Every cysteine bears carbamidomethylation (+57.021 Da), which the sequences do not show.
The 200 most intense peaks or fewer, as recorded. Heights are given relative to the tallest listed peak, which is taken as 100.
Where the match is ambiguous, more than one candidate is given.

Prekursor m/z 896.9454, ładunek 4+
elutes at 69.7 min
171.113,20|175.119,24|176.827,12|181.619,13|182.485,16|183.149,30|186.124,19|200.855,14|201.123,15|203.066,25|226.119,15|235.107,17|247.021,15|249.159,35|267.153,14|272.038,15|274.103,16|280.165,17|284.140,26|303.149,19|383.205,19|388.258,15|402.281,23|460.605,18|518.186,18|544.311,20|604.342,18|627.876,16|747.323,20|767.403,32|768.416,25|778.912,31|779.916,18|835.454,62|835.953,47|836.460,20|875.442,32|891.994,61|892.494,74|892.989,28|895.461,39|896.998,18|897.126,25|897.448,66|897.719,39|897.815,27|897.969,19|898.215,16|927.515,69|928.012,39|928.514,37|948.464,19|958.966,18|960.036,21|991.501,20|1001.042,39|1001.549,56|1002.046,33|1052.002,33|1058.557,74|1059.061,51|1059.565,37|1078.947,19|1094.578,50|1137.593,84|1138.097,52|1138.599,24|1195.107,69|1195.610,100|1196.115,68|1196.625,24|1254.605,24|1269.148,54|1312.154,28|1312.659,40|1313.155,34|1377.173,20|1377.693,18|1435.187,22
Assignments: [(175.119, "y1"), (201.123, "internal LS"), (203.066, "internal SD"), (235.107, "internal SF"), (249.159, "a2"), (274.103, "internal DSA"), (402.281, "y3"), (544.311, "b5"), (604.342, "y5"), (767.403, "y6"), (778.912, "y13²⁺"), (835.454, "y14²⁺"), (835.953, "y14²⁺ M+1"), (836.460, "y14²⁺ M+2"), (891.994, "y15²⁺"), (892.494, "y15²⁺ M+1"), (892.989, "y15²⁺ M+2"), (927.515, "y16²⁺"), (928.012, "y16²⁺ M+1"), (928.514, "y16²⁺ M+2"), (1001.042, "y17²⁺"), (1001.549, "y17²⁺ M+1"), (1002.046, "y17²⁺ M+2"), (1058.557, "y18²⁺"), (1059.061, "y18²⁺ M+1"), (1059.565, "y18²⁺ M+2"), (1137.593, "y20²⁺"), (1138.097, "y20²⁺ M+1"), (1138.599, "y20²⁺ M+2"), (1195.107, "y21²⁺"), (1195.610, "y21²⁺ M+1"), (1196.115, "y21²⁺ M+2"), (1196.625, "y21²⁺ M+3"), (1312.154, "y23²⁺"), (1312.659, "y23²⁺ M+1"), (1313.155, "y23²⁺ M+2")]
Top candidate: LYGPLSSDESFDSADFALLARFSSLQYSDKVR - 0.90
Modified residues: none
Chemical formula: C161H242N40O53
Calculated monoisotopic mass: 3583.7471 Da
Cleavages seen: 14 of 31
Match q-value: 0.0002
Stretches of unproven order: L1-L5, S6-E9, S10-F11, S13-A14, A20-Q26, S28-D29, K30-V31

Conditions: The sample derives from Drosophila melanogaster. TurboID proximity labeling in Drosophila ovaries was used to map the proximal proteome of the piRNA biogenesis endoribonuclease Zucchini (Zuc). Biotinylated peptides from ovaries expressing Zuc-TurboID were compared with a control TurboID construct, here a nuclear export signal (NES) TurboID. Cleaved with trypsin. Note that the data were acquired on Orbitrap Eclipse with HCD fragmentation.